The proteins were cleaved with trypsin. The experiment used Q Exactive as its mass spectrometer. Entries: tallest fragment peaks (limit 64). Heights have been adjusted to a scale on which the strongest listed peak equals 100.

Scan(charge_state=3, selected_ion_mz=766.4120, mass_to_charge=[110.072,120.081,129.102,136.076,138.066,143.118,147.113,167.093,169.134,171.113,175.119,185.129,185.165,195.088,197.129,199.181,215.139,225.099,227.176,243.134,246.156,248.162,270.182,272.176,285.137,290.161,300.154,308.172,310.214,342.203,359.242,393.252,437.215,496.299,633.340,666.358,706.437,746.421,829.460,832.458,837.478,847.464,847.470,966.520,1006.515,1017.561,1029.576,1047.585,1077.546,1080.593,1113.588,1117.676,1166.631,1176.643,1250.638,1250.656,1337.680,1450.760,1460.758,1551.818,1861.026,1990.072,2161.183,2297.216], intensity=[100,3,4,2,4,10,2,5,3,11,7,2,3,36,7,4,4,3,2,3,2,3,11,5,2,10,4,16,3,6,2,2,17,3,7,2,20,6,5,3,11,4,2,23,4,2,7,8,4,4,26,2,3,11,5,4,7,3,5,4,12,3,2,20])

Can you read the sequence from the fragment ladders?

The precursor sits at m/z 766.4120 with charge 3+, so the neutral mass is 2296.214 Da.

The y ions, taken from the C-terminus, build up from water plus a proton (19.018):
y1 175.119: +156.101 = R
y2 246.156: +71.037 = A
y3 359.242: +113.086 = L/I
y4 496.299: +137.057 = H
y6 706.437: +210.138 = a gap (could be L/I + P, in either order)
y7 837.478: +131.041 = M
y8 966.520: +129.042 = E
y9 1113.588: +147.068 = F
y10 1250.638: +137.050 = H
y11 1337.680: +87.042 = S
y12 1450.760: +113.080 = L/I
y13 1551.818: +101.058 = T
y(n) 1861.026: +309.208 = an unresolved gap
y(n) 1990.072: +129.046 = E
Difference between MH+ and the last y ion: 307.15 = an unresolved gap

b series, read from the N-terminus, starting from a proton (1.007):
b2 195.088: +194.081 = a gap (could be G + H, in either order)
b3 308.172: +113.084 = L/I
b4 437.215: +129.043 = E
b6 633.340: +196.125 = a gap (could be P + V, in either order)
b7 746.421: +113.081 = L/I
b8 847.470: +101.049 = T
b10 1047.585: +200.115 = a gap (could be L/I + S, or T + V, in either order)
b(n) 1460.758: +413.173 = an unresolved gap

What the steps support is {194.081}LE{196.125}LTLSHFEM{210.138}HLAR; they leave the rest open. Read L as L or I.

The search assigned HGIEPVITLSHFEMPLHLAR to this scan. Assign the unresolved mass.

Gap 194.081 -> HG (194.080)
Gap 196.125 -> PV (196.121)
Gap 210.138 -> PL (210.137)
Total: 2296.215 Da calculated, 2296.214 Da from the precursor.

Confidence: 99%
Fragment ions:
mz,ion
110.07,Imm-H
120.08,Imm-F
143.12,internal GI-28
167.09,a2
169.13,internal PV-28
171.11,internal GI
175.12,y1
185.13,internal LA
195.09,b2
197.13,internal PV
215.14,internal IT
225.10,internal SH
243.13,internal IE
246.16,y2
285.14,internal HF
290.16,b3-18
300.15,internal GIE
308.17,b3
310.21,internal PVI
359.24,y3
437.22,b4
496.30,y4
633.34,b6
666.36,b12^2+
706.44,y6
746.42,b7
829.46,b8-18
837.48,y7
847.47,b8
966.52,y8
1029.58,b10-18
1047.59,b10
1080.59,y19^2+
1113.59,y9
1166.63,b11-18
1250.64,y10
1337.68,y11
1450.76,y12
1460.76,b13
1551.82,y13
1861.03,y16
1990.07,y17
2297.22,p